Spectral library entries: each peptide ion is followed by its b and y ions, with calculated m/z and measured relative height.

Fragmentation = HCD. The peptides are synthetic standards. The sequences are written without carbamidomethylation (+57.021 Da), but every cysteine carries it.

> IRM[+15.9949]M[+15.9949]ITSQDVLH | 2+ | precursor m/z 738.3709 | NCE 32
1320.6650 [0.16] b11,
1207.5809 [0.12] b10,
1108.5126 [0.19] b9,
993.4856 [0.02] b8,
799.3945 [0.02] y7,
778.3950 [0.05] b6,
698.3468 [0.04] y6,
677.3473 [0.04] b5,
604.2941 [0.01] b10++,
554.7599 [0.12] b9++,
483.2562 [0.02] y4,
368.2292 [0.05] y3,
270.1924 [0.01] b2,
269.1608 [0.29] y2,
156.0768 [1.00] y1

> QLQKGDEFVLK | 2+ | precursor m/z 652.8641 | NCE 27
1176.6624 [0.05] y10,
1158.6154 [0.13] b10,
1063.5782 [0.43] y9,
1045.5312 [0.27] b9,
946.4629 [0.16] b8,
935.5197 [0.58] y8,
807.4247 [0.95] y7,
799.3945 [0.08] b7,
750.4033 [0.09] y6,
670.3519 [0.12] b6,
635.3763 [0.60] y5,
588.8348 [0.29] y10++,
579.8113 [0.06] b10++,
555.3250 [0.03] b5,
532.2928 [0.21] y9++,
506.3337 [0.23] y4,
498.3035 [0.05] b4,
473.7351 [0.13] b8++,
468.2635 [0.13] y8++,
370.2085 [0.23] b3,
359.2653 [0.16] y3,
260.1969 [1.00] y2,
242.1499 [0.39] b2,
147.1128 [0.75] y1

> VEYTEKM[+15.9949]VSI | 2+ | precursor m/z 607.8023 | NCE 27
1115.5289 [0.13] y9,
1083.5027 [0.14] b9,
996.4706 [0.46] b8,
986.4863 [0.89] y8,
897.4022 [0.21] b7,
823.4230 [0.37] y7,
750.3668 [0.12] b6,
722.3753 [0.17] y6,
622.2719 [0.06] b5,
593.3327 [0.14] y5,
558.2681 [0.03] y9++,
542.2550 [0.24] b9++,
498.7390 [0.06] b8++,
493.7468 [0.15] y8++,
493.2293 [0.06] b4,
465.2378 [0.05] y4,
449.2048 [0.07] b7++,
392.1816 [0.10] b3,
318.2024 [0.03] y3,
229.1183 [1.00] b2,
219.1339 [0.58] y2,
132.1019 [0.20] y1

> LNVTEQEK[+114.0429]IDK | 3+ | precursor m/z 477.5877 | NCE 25
1104.5531 [0.48] y8,
1003.5055 [0.22] y7,
874.4629 [0.32] y6,
814.3941 [0.08] b7,
746.4043 [0.45] y5,
659.3359 [0.66] y10++,
617.3617 [0.35] y4,
602.3144 [1.00] y9++,
552.7802 [0.47] y8++,
528.7697 [0.13] b8++,
502.2564 [0.16] y7++,
375.2238 [0.25] y3,
327.2027 [0.12] b3,
309.1845 [0.10] y4++,
262.1397 [0.26] y2,
228.1343 [0.82] b2,
147.1128 [0.28] y1